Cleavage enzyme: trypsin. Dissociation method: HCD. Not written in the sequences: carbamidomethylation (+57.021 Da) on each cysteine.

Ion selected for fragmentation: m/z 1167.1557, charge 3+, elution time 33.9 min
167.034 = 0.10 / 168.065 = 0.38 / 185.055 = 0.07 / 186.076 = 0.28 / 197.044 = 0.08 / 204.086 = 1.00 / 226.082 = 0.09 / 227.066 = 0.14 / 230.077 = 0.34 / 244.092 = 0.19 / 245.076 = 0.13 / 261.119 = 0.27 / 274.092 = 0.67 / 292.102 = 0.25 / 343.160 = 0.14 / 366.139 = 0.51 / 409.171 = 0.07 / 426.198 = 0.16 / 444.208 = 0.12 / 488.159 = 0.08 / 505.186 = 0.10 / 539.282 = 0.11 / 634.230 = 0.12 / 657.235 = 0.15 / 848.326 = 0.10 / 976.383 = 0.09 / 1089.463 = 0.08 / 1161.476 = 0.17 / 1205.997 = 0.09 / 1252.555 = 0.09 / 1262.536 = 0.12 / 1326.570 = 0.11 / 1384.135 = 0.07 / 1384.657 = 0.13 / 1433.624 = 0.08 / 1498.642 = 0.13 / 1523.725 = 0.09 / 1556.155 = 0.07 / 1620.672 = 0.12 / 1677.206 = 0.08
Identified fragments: y2 = 261.12 | y4 = 505.19 | y5 = 634.23 | y7 = 848.33 | y8 = 976.38 | y9 = 1089.46 | b2 = 230.08 | b3 = 343.16 | b4 = 444.21 | b21++ = 1206.00 | b22++ = 1262.54 | b23++ = 1326.57 | b25++ = 1433.62 | b29++ = 1677.21 | y2-NH3 = 244.09 | y4-NH3 = 488.16 | b4-H2O = 426.20 | b5-H2O = 539.28 | parent-NH3+++ = 1161.48
Proposed sequence: DNLTLW[Dioxidation]TSDM[Oxidation]QGDGEEQNKEALQDVEDENQ
How sure: 30%
Measured neutral mass: 3498.445 Da